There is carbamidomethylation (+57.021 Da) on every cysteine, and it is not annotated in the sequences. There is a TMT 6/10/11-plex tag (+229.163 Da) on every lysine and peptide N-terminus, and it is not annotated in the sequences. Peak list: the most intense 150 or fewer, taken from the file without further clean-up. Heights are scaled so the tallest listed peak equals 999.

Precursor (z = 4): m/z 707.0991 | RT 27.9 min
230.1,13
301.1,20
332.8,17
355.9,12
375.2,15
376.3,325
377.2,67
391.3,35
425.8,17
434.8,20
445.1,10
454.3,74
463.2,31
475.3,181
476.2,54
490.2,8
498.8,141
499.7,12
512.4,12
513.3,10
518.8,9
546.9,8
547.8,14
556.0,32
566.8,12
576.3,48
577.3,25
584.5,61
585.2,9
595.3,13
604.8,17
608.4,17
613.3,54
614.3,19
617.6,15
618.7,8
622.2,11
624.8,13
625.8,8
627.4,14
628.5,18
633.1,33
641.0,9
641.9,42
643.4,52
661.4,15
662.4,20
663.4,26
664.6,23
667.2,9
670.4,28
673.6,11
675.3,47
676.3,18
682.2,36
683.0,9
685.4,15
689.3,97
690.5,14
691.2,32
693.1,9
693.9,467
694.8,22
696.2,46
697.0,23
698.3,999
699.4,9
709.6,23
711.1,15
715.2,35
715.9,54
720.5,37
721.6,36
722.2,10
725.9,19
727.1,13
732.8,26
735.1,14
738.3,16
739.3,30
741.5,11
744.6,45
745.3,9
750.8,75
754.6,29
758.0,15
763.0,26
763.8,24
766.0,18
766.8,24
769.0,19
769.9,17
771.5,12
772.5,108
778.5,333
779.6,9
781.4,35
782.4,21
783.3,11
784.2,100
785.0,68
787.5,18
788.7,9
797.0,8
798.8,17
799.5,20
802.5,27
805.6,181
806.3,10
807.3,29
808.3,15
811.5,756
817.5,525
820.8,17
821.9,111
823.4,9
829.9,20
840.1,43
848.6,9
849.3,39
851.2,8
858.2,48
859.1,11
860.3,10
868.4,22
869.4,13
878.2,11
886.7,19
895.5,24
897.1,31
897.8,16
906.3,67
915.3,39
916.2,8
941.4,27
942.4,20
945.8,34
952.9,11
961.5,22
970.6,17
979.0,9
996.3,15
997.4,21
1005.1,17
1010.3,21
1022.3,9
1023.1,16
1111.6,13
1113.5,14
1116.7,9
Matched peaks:
m/z 376.3: y1
m/z 377.2: y1 isotope
m/z 475.3: y2
m/z 476.2: y2 isotope
m/z 498.8: b9++
m/z 576.3: y3
m/z 613.3: b4
m/z 614.3: b4 isotope
m/z 663.4: y4
m/z 720.5: y5
m/z 772.5: y13++
m/z 778.5: b15-H2O++
m/z 781.4: b6
m/z 782.4: b6 isotope
m/z 807.3: y6
m/z 808.3: y6 isotope
m/z 821.9: b16-H2O++
m/z 868.4: b7
m/z 869.4: b7 isotope
m/z 915.3: y16++
Peptide: APNTPASGANGDGSM[Oxidation]SQ[Deamidated]TQSGSTVK
Confidence: toss-up
Lower-ranked matches: APNTPASGANGDGSM[Oxidation]SQTQSGSTVK selected as M+1 - long shot; APNTPASGAN[Deamidated]GDGSM[Oxidation]SQTQSGSTVK - long shot; APNTPASGANGDGSM[Oxidation]SQTQ[Deamidated]SGSTVK - long shot

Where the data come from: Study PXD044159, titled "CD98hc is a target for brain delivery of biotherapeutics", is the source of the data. Sample from Homo sapiens. Cleavage enzyme: trypsin. Instrument and fragmentation method: Orbitrap Fusion, CID. Fragment m/z values are accurate only to about 0.5.